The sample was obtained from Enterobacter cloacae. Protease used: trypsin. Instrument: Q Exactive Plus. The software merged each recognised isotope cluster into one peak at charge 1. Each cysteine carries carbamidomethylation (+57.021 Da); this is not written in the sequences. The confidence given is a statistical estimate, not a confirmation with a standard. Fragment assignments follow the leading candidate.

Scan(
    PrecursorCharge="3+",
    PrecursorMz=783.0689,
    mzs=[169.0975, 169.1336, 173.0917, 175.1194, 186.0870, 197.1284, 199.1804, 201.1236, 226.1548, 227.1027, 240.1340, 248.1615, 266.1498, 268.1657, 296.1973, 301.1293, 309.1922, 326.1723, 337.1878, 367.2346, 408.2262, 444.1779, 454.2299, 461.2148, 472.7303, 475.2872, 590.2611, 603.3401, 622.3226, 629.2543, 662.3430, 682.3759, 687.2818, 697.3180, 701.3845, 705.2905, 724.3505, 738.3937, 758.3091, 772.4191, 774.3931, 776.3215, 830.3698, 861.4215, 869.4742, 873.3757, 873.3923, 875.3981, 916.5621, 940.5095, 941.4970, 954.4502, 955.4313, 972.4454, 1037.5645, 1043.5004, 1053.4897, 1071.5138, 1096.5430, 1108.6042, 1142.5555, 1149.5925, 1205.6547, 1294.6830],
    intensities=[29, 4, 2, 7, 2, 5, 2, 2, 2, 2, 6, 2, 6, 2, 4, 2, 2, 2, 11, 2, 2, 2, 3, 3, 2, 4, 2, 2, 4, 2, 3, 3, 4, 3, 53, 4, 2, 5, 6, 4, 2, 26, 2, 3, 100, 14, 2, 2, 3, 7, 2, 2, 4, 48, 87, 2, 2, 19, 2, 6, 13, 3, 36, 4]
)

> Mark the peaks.
m/z 248.1615: y2 +TK
m/z 475.2872: y4 +VQ
m/z 701.3845: y6 +PE
m/z 772.4191: y7 +A
m/z 869.4742: y8 +P
m/z 940.5095: y9 +A
m/z 1037.5645: y10 +P
m/z 1108.6042: y11 +A
m/z 1205.6547: y12 +P
m/z 461.2148: b4
m/z 590.2611: b5 +E
m/z 705.2905: b6 +D
m/z 776.3215: b7 +A
m/z 873.3757: b8 +P
m/z 972.4454: b9 +V
m/z 1071.5138: b10 +V
m/z 1142.5555: b11 +A
m/z 687.2818: b6-H2O
m/z 758.3091: b7-H2O
m/z 169.0975: internal AP
m/z 169.1336: internal PV-CO
m/z 186.0870: internal GQ
m/z 197.1284: internal PV
m/z 227.1027: internal PE
m/z 240.1340: internal APA
m/z 266.1498: internal PAP
m/z 268.1657: internal APV
m/z 296.1973: internal PVV
m/z 326.1723: internal PEV
m/z 337.1878: internal APAP
m/z 367.2346: internal APVV
m/z 454.2299: internal PEVQ
m/z 622.3226: internal PAPEVQ

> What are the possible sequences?
1) FGQQEDAPVVAPAPAPAPEVQTK 99%